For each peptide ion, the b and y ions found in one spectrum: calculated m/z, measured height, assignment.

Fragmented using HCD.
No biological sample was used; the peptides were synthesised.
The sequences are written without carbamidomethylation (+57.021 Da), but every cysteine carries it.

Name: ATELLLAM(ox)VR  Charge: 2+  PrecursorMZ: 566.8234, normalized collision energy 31
173.092 18 b2
175.119 4 y1
274.187 7 y2
302.135 35 b3
415.219 31 b4
421.223 11 y3
492.260 70 y4
528.303 14 b5
605.344 100 y5
718.428 83 y6
831.512 33 y7
960.555 19 y8

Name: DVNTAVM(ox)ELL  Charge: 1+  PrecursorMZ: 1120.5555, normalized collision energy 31
132.102 7 y1
215.103 7 b2
329.146 18 b3
430.193 41 b4
501.230 100 b5
521.264 18 y4
600.299 55 b6
747.334 22 b7
876.377 27 b8

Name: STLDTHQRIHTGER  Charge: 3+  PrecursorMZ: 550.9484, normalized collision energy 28
175.119 6 y1
189.087 22 b2
434.741 6 y7++
462.231 11 y4
470.236 6 b8++
498.770 17 y8++
567.300 28 y9++
599.290 6 y5
617.824 44 y10++
675.337 89 y11++
731.879 100 y12++
738.863 6 b13++

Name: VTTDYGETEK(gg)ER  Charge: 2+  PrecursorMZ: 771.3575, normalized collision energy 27
175.119 5 y1
201.123 21 b2
304.162 7 y2
417.198 15 b4
481.731 1 y7++
546.299 12 y3
563.262 17 y8++
580.261 6 b5
620.776 8 y9++
637.283 1 b6
671.299 37 y10++
675.342 14 y4
721.823 24 y11++
766.325 3 b7
776.390 37 y5
867.373 1 b8
905.432 20 y6
962.454 100 y7
1125.517 45 y8
1240.544 28 y9
1341.592 34 y10
1367.596 1 b11
1442.639 4 y11

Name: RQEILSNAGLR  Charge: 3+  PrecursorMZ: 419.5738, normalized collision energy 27
175.119 9 y1
207.608 2 b3++
264.150 4 b4++
265.656 1 y5++
285.167 7 b2
288.203 5 y2
309.172 2 y6++
320.692 2 b5++
345.224 36 y3
364.208 4 b6++
414.210 70 b3
416.262 34 y4
456.749 4 b8++
527.294 100 b4
530.305 36 y5
617.337 64 y6
640.378 31 b5
727.410 8 b6
730.421 11 y7
841.453 7 b7

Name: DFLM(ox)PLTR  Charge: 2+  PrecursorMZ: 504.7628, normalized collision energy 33
175.119 8 y1
243.655 2 y4++
263.103 33 b2
276.167 3 y2
317.173 2 y5++
373.715 2 y6++
376.187 15 b3
389.251 2 y3
486.303 100 y4
523.222 2 b4
633.339 30 y5
746.423 19 y6

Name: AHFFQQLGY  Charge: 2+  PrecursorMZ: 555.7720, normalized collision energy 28
182.081 65 y1
209.103 11 b2
239.103 86 y2
316.153 20 b5++
352.187 13 y3
356.172 19 b3
380.182 23 b6++
436.724 6 b7++
465.235 3 b8++
480.245 4 y4
503.240 15 b4
631.299 35 b5
759.357 100 b6
872.441 51 b7
929.463 30 b8

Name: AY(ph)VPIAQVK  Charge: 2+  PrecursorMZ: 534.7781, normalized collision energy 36
147.113 3 y1
246.181 5 y2
315.074 100 b2
328.211 5 y6++
374.240 4 y3
414.142 11 b3
445.277 16 y4
558.361 4 y5
655.414 36 y6
754.482 5 y7

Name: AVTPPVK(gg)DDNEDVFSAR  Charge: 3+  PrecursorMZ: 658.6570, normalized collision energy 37
171.113 100 b2
175.119 25 y1
246.156 7 y2
272.160 15 b3
333.188 33 y3
480.257 81 y4
579.325 69 y5
694.352 50 y6
705.318 7 y11++
754.852 2 y12++
803.379 23 y13++
823.394 24 y7
851.905 41 y14++
937.437 24 y8
1052.464 20 y9
1167.491 38 y10
1409.629 21 y11
1508.698 6 y12
1605.750 9 y13

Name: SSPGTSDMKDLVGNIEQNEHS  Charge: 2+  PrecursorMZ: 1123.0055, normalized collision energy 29
243.109 25 y2
372.151 5 y3
486.194 7 y4
614.253 14 y5
743.295 14 y6
763.293 4 b8
807.383 7 y14++
908.413 7 y16++
970.422 5 y8
1006.415 9 b10
1027.444 56 y9
1035.974 100 y19++
1070.484 14 b20++
1079.490 9 y20++
1119.499 7 b11
1126.512 18 y10
1218.567 9 b12
1239.596 7 y11
1354.623 12 y12
1482.718 5 y13
1613.759 11 y14

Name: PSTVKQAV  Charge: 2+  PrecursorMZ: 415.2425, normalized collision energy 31
118.086 76 y1
185.092 100 b2
189.123 33 y2
286.140 37 b3
317.182 17 y3
385.208 34 b4
445.277 90 y4
513.303 21 b5
645.393 16 y6
712.399 13 b7
732.425 54 y7

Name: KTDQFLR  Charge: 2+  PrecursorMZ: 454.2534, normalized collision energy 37
175.119 49 y1
230.150 2 b2
288.203 10 y2
345.177 3 b3
435.271 14 y3
563.330 74 y4
620.304 1 b5
678.357 55 y5
779.405 100 y6

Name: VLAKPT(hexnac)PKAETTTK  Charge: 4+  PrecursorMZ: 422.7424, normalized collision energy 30
147.113 39 y1
175.108 1 y3++
213.160 98 b2
248.160 32 y2
284.197 10 b3
349.208 11 y3
389.719 1 y7++
412.292 3 b4
438.245 91 y8++
450.256 28 y4
579.298 24 y5
619.853 3 b10++
650.336 91 y6
778.430 21 y7
875.483 100 y8

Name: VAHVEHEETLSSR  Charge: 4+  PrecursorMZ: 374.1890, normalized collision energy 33
171.113 4 b2
175.095 2 y3++
175.119 25 y1
262.151 29 y2
308.172 16 b3
337.174 13 b6++
349.183 100 y3
401.696 18 b7++
407.240 3 b4
462.267 6 y4
466.217 18 b8++
516.741 4 b9++
536.283 6 b5
563.315 2 y5
673.342 8 b6
802.384 2 b7
931.427 2 b8